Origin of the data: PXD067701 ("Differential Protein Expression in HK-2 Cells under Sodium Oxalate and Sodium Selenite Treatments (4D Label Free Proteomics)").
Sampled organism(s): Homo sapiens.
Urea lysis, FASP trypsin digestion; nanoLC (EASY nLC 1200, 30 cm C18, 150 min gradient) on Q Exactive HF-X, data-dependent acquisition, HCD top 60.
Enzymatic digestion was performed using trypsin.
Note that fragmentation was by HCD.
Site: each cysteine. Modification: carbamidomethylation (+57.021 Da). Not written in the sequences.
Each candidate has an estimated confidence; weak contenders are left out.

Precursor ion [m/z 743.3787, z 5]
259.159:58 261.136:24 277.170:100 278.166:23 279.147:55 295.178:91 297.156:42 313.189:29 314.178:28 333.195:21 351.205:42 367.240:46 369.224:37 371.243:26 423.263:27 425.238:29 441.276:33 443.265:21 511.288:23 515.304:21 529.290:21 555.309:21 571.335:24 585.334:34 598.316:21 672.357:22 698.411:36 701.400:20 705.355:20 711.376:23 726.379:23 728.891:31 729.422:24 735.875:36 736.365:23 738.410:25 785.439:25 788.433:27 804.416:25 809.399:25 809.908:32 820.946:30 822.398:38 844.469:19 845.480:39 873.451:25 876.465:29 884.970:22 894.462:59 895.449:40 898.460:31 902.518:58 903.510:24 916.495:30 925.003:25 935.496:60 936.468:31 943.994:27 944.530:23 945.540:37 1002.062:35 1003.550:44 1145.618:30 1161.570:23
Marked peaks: none made
Possible peptides: no confident match
Measured neutral mass: 3711.857 Da